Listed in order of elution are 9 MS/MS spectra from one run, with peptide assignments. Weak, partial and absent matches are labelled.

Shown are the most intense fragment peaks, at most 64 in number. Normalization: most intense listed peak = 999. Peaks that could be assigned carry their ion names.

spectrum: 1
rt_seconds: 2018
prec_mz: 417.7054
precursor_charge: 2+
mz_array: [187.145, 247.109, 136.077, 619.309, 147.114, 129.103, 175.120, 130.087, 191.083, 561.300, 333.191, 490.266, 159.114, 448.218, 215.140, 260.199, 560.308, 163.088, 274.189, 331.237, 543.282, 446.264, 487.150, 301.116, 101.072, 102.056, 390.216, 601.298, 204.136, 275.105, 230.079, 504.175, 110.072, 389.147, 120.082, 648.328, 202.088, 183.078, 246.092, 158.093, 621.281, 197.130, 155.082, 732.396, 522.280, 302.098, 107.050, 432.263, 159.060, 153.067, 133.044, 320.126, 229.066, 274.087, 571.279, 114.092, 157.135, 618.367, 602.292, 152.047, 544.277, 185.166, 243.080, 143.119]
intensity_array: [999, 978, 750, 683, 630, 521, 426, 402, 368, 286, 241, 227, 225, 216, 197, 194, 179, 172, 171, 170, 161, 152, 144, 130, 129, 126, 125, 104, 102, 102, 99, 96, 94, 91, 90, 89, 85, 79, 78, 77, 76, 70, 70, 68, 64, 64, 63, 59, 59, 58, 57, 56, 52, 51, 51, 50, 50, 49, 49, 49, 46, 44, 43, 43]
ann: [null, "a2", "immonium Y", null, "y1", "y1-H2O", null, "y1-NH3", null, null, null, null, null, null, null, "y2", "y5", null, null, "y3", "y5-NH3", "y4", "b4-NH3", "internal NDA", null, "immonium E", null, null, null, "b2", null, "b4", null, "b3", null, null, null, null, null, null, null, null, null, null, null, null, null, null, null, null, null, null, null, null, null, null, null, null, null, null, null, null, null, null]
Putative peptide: [-18.0106]-EYNDALK
Match probability: 0.75
Close rivals: anything else (prob. 0.25)

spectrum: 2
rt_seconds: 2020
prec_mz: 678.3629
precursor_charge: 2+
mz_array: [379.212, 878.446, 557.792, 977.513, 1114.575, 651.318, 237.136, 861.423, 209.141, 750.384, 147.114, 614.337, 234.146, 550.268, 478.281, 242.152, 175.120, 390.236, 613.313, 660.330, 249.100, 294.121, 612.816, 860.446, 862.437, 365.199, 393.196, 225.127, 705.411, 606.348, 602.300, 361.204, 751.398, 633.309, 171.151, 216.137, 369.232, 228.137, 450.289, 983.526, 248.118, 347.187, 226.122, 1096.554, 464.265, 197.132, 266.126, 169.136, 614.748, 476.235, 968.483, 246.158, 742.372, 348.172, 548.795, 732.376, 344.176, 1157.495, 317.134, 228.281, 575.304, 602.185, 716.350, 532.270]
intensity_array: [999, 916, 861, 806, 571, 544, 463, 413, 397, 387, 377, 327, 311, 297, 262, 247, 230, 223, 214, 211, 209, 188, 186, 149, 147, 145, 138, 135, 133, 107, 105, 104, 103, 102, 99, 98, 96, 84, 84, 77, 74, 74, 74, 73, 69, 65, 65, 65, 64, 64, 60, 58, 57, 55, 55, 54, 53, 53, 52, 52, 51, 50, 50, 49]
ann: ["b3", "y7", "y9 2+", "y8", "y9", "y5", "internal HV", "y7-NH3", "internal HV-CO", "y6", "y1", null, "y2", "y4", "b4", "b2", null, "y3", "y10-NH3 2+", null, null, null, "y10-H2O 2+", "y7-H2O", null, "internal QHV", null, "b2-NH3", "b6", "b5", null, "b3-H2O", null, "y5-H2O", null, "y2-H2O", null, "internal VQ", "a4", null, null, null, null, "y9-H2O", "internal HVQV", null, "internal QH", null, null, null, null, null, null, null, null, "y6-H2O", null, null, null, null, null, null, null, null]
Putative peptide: IQHVQVTC[+57.0215]K[+27.9949]SK
Match probability: 0.90
Precursor mass error: +6.3 ppm
Explained intensity: 76%
Order not shown by the fragments: I1-Q2

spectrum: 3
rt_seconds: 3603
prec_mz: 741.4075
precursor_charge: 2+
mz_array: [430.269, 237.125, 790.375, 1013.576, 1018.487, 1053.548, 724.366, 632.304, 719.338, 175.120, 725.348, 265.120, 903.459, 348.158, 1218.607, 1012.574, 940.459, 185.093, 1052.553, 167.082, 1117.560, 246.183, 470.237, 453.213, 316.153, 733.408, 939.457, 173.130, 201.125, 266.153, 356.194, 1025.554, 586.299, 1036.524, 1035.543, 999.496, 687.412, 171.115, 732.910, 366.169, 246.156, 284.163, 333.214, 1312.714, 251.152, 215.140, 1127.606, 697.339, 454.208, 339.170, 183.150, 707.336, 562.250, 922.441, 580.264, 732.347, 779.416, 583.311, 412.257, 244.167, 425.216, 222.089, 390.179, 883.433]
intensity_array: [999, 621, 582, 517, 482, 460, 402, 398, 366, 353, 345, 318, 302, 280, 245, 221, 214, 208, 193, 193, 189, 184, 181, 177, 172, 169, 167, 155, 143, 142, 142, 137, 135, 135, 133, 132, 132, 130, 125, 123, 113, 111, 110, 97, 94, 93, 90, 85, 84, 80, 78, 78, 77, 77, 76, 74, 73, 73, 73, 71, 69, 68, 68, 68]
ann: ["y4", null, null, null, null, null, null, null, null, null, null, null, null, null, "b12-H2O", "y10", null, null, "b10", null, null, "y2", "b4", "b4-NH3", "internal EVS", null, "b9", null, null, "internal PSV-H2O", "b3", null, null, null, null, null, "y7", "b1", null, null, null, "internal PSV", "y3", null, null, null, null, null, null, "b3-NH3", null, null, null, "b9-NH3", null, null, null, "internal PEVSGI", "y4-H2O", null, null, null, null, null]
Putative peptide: [+42.0106]-KGQNPEVSGIPSVK
Match probability: 0.80
Close rivals: anything else (prob. 0.20)

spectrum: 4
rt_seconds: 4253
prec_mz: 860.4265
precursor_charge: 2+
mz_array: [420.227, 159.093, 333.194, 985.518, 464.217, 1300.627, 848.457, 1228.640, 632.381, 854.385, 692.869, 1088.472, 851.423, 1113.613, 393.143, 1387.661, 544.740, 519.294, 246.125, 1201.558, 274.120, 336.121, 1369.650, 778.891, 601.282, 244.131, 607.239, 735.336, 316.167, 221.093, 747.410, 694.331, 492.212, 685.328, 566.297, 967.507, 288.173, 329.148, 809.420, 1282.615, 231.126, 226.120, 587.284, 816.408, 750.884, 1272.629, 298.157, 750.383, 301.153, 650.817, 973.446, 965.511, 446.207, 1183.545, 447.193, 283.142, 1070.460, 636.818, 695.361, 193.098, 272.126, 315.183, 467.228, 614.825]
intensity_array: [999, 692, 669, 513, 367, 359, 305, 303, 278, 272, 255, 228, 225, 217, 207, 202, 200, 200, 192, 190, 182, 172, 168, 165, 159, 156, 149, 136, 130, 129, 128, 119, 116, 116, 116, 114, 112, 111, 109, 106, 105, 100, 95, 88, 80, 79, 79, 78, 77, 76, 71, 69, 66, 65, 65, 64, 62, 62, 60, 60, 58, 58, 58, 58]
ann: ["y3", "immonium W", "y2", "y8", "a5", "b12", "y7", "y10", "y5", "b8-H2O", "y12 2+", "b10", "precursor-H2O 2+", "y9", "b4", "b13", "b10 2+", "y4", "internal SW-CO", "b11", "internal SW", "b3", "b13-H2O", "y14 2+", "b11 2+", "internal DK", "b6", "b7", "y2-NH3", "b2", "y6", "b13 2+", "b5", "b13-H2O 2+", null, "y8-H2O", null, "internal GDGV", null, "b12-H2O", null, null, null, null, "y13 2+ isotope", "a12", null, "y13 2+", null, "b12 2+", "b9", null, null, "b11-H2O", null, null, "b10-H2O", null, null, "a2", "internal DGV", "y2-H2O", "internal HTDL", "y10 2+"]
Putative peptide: YGDGVDKHTDLVSWK
Match probability: 0.99
Precursor mass error: +7.0 ppm
Explained intensity: 89%
Termini: one end was not made by the enzyme
Order not shown by the fragments: W14-K15

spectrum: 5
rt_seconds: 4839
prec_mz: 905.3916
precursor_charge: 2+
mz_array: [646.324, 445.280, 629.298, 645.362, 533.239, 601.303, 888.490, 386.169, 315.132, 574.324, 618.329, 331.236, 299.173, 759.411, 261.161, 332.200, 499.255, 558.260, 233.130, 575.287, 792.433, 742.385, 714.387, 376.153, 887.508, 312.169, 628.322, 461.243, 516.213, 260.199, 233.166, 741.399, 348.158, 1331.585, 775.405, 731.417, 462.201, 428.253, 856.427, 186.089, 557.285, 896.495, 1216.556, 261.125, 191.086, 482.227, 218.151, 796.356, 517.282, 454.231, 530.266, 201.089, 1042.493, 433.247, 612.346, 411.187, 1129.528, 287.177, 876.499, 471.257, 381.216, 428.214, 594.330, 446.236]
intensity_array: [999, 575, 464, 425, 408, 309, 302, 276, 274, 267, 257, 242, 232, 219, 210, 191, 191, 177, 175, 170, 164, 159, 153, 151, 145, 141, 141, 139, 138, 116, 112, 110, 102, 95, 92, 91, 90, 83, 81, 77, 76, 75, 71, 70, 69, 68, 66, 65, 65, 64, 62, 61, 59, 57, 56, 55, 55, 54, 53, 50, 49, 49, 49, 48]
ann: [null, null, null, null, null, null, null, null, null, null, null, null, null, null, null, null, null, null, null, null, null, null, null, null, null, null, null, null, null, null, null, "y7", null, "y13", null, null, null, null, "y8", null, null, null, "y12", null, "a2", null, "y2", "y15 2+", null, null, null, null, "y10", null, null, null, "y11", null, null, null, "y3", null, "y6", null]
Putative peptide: SMPYDSSGEN[+0.9840]FAAAYAK
Match probability: 0.85
Close rivals: anything else (prob. 0.15)
Precursor mass error: +6.8 ppm
Explained intensity: 8%
Order not shown by the fragments: S1-M2, P3-Y4, G8-E9, A16-K17

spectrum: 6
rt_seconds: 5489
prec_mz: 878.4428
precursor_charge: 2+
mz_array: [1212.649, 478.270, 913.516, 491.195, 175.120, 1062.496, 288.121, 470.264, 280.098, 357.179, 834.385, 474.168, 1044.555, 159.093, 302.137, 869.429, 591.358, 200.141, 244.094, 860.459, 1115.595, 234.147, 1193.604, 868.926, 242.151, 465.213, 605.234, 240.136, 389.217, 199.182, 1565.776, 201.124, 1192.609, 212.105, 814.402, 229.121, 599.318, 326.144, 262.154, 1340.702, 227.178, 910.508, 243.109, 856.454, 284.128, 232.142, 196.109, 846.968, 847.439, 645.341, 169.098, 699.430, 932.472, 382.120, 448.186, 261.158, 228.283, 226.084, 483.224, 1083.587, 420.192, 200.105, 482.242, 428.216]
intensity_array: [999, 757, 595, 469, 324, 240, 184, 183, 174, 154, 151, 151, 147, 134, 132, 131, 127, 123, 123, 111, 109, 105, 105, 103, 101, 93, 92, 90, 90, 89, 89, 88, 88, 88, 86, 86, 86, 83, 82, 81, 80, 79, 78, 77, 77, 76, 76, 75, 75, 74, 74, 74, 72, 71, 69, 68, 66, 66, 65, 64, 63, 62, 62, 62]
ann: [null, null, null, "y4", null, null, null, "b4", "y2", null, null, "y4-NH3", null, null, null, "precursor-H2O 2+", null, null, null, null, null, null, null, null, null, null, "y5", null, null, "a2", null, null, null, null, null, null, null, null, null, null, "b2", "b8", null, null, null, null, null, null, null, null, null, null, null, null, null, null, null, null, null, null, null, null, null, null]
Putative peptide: ILQDIAQQLQNPNNM[+15.9949]
Match probability: 0.85
Close rivals: anything else (prob. 0.15)
Precursor mass error: +5.1 ppm
Explained intensity: 16%
Termini: one end was not made by the enzyme
Order not shown by the fragments: Q3-D4, I5-Q8, L9-Q10, P12-N13, N14-M15

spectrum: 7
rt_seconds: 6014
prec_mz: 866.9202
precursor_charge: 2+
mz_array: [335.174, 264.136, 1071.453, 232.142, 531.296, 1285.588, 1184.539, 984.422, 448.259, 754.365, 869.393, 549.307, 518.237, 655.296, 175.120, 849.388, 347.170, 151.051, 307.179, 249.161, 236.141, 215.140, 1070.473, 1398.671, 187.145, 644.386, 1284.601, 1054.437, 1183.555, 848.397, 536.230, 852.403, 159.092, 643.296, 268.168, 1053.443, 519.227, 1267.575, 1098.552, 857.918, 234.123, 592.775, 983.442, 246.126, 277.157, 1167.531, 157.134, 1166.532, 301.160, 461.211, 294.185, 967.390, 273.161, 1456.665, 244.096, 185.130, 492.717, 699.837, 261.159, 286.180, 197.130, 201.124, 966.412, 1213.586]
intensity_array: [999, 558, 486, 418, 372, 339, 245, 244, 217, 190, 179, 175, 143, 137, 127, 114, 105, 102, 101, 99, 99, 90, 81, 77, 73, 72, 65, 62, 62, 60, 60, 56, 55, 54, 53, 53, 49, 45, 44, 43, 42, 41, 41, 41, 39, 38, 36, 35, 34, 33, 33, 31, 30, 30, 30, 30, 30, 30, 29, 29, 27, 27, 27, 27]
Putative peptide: no reliable match

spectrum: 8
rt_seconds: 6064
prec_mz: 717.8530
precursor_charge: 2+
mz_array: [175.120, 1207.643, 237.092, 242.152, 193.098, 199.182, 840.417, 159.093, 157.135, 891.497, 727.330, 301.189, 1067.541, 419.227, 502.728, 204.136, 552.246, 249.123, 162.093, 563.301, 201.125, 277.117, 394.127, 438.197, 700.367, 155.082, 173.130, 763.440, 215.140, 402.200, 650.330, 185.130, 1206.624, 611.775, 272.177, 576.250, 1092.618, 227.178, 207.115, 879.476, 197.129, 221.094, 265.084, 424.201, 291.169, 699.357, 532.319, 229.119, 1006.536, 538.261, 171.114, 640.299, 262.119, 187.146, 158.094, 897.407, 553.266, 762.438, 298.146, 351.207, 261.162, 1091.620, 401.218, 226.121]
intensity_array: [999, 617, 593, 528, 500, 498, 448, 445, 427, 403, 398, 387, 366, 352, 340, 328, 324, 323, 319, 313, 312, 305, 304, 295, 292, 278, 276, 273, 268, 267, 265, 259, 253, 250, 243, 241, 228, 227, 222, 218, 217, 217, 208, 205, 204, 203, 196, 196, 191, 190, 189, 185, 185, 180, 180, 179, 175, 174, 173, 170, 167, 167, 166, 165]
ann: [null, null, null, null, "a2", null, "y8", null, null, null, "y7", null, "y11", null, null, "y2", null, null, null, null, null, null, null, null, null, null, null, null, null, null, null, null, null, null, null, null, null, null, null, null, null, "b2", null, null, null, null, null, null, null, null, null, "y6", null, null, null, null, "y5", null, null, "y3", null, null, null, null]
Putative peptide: GYFGGILSSSDFGK
Match probability: 0.90
Precursor mass error: +6.1 ppm
Explained intensity: 15%
Termini: one end was not made by the enzyme
Order not shown by the fragments: G1-Y2, G4-I6, S10-D11, G13-K14

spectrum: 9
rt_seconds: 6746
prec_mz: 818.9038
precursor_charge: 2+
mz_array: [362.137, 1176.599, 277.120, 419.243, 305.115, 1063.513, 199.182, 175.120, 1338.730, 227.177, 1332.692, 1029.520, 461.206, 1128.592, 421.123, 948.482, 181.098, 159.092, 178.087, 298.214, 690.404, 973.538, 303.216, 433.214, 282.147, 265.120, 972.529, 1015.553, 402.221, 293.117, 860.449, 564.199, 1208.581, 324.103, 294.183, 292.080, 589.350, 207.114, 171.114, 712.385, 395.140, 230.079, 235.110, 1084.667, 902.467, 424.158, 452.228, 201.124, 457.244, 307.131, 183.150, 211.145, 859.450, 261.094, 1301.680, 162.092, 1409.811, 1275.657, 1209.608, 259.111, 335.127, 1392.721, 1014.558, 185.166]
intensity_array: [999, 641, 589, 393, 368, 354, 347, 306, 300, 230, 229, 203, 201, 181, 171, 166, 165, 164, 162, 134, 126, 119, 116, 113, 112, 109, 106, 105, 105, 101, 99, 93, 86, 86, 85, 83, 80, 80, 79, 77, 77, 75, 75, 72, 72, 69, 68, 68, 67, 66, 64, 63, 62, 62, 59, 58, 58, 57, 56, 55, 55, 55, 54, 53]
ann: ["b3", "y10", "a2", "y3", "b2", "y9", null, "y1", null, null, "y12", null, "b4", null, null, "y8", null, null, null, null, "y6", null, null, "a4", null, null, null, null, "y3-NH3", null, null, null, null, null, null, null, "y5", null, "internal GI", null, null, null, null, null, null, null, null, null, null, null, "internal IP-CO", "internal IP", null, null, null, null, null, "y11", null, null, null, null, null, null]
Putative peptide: [+26.0157]-DYGVLDEETGIPFR
Match probability: 0.85
Close rivals: anything else (prob. 0.15)
Precursor mass error: +9.2 ppm
Explained intensity: 50%
Order not shown by the fragments: D1-Y2, G10-I11, P12-F13

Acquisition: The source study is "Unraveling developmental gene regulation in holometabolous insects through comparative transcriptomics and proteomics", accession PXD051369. Sample origin: Bombyx mori. Proteins were proteolysed with trypsin. Instrument: Orbitrap Exploris 480, HCD.